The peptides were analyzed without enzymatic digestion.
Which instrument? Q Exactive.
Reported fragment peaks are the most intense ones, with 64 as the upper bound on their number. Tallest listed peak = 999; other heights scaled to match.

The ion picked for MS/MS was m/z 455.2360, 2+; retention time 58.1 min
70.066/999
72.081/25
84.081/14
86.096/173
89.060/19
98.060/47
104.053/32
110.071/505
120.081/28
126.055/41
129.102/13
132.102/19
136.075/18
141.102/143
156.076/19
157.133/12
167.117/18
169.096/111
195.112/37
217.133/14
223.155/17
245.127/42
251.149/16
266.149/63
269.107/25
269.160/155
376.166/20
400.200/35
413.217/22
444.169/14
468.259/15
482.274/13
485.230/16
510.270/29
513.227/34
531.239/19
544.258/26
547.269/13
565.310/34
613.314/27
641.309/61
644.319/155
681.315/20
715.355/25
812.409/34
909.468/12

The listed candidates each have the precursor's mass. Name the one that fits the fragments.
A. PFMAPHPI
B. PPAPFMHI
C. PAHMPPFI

Option B, PPAPFMHI.

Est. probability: 0.99
Annotation: immonium P at 70.066; immonium L/I at 86.096; immonium M at 104.053; immonium H at 110.071; immonium F at 120.081; y1 at 132.102; int PA-CO at 141.102; a2 at 167.117; int PA at 169.096; b2 at 195.112; int PF-CO at 217.133; int PF at 245.127; y2-H2O at 251.149; b3 at 266.149; int MH at 269.107; y2 at 269.160; int PFM at 376.166; y3 at 400.200; int PAPF at 413.217; a5 at 482.274; b5 at 510.270; int PFMH at 513.227; int PAPFM at 544.258; y4 at 547.269; a6 at 613.314; b6 at 641.309; y5 at 644.319; int PAPFMH at 681.315; y6 at 715.355; y7 at 812.409; prec at 909.468